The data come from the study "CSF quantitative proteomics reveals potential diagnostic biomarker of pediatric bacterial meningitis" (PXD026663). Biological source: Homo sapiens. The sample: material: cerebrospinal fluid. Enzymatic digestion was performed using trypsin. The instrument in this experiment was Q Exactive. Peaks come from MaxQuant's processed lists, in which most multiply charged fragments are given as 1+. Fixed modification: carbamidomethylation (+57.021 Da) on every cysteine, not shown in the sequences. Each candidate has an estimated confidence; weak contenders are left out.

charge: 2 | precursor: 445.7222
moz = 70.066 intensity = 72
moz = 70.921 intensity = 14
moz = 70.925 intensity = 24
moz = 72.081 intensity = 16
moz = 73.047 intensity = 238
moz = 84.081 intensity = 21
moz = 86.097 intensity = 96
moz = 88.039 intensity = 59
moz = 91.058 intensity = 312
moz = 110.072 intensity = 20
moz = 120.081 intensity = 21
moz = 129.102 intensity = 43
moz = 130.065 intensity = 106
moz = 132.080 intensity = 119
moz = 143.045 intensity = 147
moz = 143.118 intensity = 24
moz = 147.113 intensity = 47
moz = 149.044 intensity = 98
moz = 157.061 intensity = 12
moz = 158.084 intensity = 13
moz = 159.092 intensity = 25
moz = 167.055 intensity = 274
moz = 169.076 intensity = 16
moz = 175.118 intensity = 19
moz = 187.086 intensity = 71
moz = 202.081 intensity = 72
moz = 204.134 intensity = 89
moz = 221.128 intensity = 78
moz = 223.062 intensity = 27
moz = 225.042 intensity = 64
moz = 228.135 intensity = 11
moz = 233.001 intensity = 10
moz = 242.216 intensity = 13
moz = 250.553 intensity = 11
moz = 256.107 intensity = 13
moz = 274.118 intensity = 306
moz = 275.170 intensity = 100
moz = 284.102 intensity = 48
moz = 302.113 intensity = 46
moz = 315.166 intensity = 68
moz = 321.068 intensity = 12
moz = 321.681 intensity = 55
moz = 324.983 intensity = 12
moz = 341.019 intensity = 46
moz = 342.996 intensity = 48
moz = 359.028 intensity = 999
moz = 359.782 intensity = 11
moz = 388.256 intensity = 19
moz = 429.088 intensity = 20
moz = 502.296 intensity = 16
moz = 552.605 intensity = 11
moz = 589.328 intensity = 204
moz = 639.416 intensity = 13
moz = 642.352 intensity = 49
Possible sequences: {"DWSNLAGK": "almost certain, 99%"}
Modifications: none
Chemical formula: C39H59N11O13
Calculated monoisotopic mass: 889.4294 Da
Matched intensity: 27%
Cleavages seen: 6 of 7
Source protein: Podocalyxin-like protein 2 (PODXL2, Q9NZ53)
Residues: 382-389
Organism: Homo sapiens
Matched peaks:
moz = 70.066 intensity = 72 assignment = unknown
moz = 70.921 intensity = 14 assignment = unknown
moz = 70.925 intensity = 24 assignment = unknown
moz = 72.081 intensity = 16 assignment = unknown
moz = 73.047 intensity = 238 assignment = unknown
moz = 84.081 intensity = 21 assignment = imm(K-NH3)
moz = 86.097 intensity = 96 assignment = imm(L/I)
moz = 88.039 intensity = 59 assignment = a1
moz = 91.058 intensity = 312 assignment = unknown
moz = 110.072 intensity = 20 assignment = unknown
moz = 120.081 intensity = 21 assignment = unknown
moz = 129.102 intensity = 43 assignment = y1-H2O
moz = 130.065 intensity = 106 assignment = unknown
moz = 132.080 intensity = 119 assignment = unknown
moz = 143.045 intensity = 147 assignment = unknown
moz = 143.118 intensity = 24 assignment = unknown
moz = 147.113 intensity = 47 assignment = y1
moz = 149.044 intensity = 98 assignment = unknown
moz = 157.061 intensity = 12 assignment = unknown
moz = 158.084 intensity = 13 assignment = unknown
moz = 159.092 intensity = 25 assignment = imm(W)
moz = 167.055 intensity = 274 assignment = unknown
moz = 169.076 intensity = 16 assignment = unknown
moz = 175.118 intensity = 19 assignment = unknown
moz = 187.086 intensity = 71 assignment = unknown
moz = 202.081 intensity = 72 assignment = unknown
moz = 204.134 intensity = 89 assignment = y2
moz = 221.128 intensity = 78 assignment = unknown
moz = 223.062 intensity = 27 assignment = unknown
moz = 225.042 intensity = 64 assignment = unknown
moz = 228.135 intensity = 11 assignment = unknown
moz = 233.001 intensity = 10 assignment = unknown
moz = 242.216 intensity = 13 assignment = unknown
moz = 250.553 intensity = 11 assignment = unknown
moz = 256.107 intensity = 13 assignment = unknown
moz = 274.118 intensity = 306 assignment = a2
moz = 275.170 intensity = 100 assignment = y3
moz = 284.102 intensity = 48 assignment = b2-H2O
moz = 302.113 intensity = 46 assignment = b2
moz = 315.166 intensity = 68 assignment = int(SNL)
moz = 321.068 intensity = 12 assignment = unknown
moz = 321.681 intensity = 55 assignment = unknown
moz = 324.983 intensity = 12 assignment = unknown
moz = 341.019 intensity = 46 assignment = unknown
moz = 342.996 intensity = 48 assignment = unknown
moz = 359.028 intensity = 999 assignment = unknown
moz = 359.782 intensity = 11 assignment = unknown
moz = 388.256 intensity = 19 assignment = y4
moz = 429.088 intensity = 20 assignment = unknown
moz = 502.296 intensity = 16 assignment = y5
moz = 552.605 intensity = 11 assignment = unknown
moz = 589.328 intensity = 204 assignment = y6
moz = 639.416 intensity = 13 assignment = unknown
moz = 642.352 intensity = 49 assignment = unknown